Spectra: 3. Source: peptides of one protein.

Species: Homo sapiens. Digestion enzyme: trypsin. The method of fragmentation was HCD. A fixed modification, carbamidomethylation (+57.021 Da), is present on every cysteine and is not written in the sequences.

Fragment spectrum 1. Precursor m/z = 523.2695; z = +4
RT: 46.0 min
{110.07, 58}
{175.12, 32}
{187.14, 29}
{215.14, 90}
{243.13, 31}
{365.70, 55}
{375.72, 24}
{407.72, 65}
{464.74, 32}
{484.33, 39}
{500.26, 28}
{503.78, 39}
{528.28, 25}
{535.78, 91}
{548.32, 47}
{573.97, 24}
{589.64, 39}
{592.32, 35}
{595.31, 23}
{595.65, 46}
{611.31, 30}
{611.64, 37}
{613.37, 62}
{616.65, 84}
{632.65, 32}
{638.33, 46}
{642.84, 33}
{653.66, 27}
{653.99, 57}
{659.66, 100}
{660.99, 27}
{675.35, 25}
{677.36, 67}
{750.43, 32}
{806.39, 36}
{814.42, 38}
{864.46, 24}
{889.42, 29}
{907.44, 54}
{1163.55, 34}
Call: LEERFMTLAANHELM(ox)LR
Confidence in the match: firm, 99%
Lower-ranked matches: none close
Peak identities: y1 (175.12), y4 (548.32), y5 (677.36), y6 (814.42), y6++ (407.72), y7++ (464.74), y8++ (500.26), y9++ (535.78), y10++ (592.32), y11++ (642.84), y15+++ (616.65), y16+++ (659.66), b2 (243.13), b4 (528.28), b5 (675.35), b6 (806.39), b7 (907.44), y4-CH4SO (484.33), y5-CH4SO (613.37), y6-CH4SO (750.43), y6-CH4SO++ (375.72), y9-CH4SO++ (503.78), b7-H2O (889.42), a2 (215.14), imm H (110.07)

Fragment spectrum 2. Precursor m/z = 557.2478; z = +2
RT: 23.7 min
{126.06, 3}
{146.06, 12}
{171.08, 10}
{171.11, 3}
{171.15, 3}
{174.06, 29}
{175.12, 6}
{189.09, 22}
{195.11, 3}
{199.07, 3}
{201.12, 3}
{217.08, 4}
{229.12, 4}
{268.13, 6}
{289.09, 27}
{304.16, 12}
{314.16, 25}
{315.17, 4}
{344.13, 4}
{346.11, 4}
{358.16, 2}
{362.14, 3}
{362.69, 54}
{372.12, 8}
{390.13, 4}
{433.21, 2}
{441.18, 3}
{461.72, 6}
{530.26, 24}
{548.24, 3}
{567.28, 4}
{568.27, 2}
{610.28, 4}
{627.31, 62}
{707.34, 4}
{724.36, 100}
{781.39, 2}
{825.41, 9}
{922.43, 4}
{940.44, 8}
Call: (ac)-MDTPPPEER
Confidence in the match: firm, 99%
Lower-ranked matches: none close
Peak identities: y1 (175.12), y2 (304.16), y3 (433.21), y4 (530.26), y5 (627.31), y5++ (314.16), y6 (724.36), y6++ (362.69), y7 (825.41), y8 (940.44), b1 (174.06), b2 (289.09), b3 (390.13), y5-NH3 (610.28), y6-NH3 (707.34), y8-H2O (922.43), y8-H2O++ (461.72), b3-H2O (372.12), a1 (146.06), a3 (362.14), precursor-H2O++ (548.24), internal-DT-CO (189.09), internal-PP (195.11), internal-DT-H2O (199.07), internal-DT (217.08)

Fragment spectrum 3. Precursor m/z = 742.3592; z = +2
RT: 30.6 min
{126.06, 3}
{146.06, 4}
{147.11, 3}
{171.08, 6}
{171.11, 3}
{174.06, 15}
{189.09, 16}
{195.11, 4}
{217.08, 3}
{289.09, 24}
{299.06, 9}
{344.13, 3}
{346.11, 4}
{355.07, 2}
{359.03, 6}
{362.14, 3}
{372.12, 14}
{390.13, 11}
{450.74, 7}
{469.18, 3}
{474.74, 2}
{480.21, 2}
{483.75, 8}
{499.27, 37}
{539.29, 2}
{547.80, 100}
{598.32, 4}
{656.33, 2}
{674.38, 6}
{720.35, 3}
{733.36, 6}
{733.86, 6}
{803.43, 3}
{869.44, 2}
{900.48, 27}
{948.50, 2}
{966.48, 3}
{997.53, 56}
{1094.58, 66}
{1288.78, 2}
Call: (ac)-MDTPPPEERLEK
Confidence in the match: firm, 99%
Lower-ranked matches: none close
Peak identities: y1 (147.11), y5 (674.38), y6 (803.43), y7 (900.48), y7++ (450.74), y8 (997.53), y8++ (499.27), y9 (1094.58), y9++ (547.80), y10++ (598.32), b1 (174.06), b2 (289.09), b3 (390.13), b3-H2O (372.12), b4-H2O (469.18), a1 (146.06), a3 (362.14), precursor-H2O++ (733.36), internal-DT-CO (189.09), internal-PP (195.11), internal-DT (217.08), precursor-H2O++ M+1 (733.86)

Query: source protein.
Coiled-coil domain-containing protein 89 (CCDC89, Q8N998).

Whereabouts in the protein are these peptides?
MDTPPPEER (14-22), MDTPPPEERLEK (14-25), LEERFMTLAANHELMLR (122-138).

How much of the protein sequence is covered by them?
29 of 374 amino acid residues (8%).